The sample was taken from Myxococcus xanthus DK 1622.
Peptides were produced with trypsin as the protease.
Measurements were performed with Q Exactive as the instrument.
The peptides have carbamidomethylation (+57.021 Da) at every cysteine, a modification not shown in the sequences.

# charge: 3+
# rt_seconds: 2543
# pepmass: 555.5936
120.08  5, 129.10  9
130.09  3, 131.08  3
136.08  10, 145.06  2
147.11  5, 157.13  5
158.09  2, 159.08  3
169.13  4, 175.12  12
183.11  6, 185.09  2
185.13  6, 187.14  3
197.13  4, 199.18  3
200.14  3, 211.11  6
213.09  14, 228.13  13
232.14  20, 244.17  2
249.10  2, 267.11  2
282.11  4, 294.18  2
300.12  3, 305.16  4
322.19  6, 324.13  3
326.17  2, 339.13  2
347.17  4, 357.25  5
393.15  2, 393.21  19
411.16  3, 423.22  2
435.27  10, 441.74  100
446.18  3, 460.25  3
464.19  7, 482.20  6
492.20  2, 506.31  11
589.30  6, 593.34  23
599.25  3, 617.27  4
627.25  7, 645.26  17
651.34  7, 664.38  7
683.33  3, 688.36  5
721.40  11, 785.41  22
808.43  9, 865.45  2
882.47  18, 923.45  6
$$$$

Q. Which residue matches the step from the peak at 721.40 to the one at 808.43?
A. The interval measures 87.03 and matches serine (S), residue mass 87.03.

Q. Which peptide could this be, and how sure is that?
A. {"EGHSAYPDSGASAIFR": "98%"}

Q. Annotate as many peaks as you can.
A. Imm-F (120.08), Imm-Y (136.08), y1-NH3 (158.09), a2 (159.08), y1 (175.12), int(PDS-H2O) (282.11), int(PDS) (300.12), y2-NH3 (305.16), y2 (322.19), b3 (324.13), b4-H2O (393.15), y3 (435.27), b5-H2O (464.19), b5 (482.20), b10-H2O++ (492.20), y4 (506.31), y5 (593.34), a6 (617.27), b6-H2O (627.25), b6 (645.26), y6 (664.38), y7 (721.40), y8 (808.43), y9 (923.45)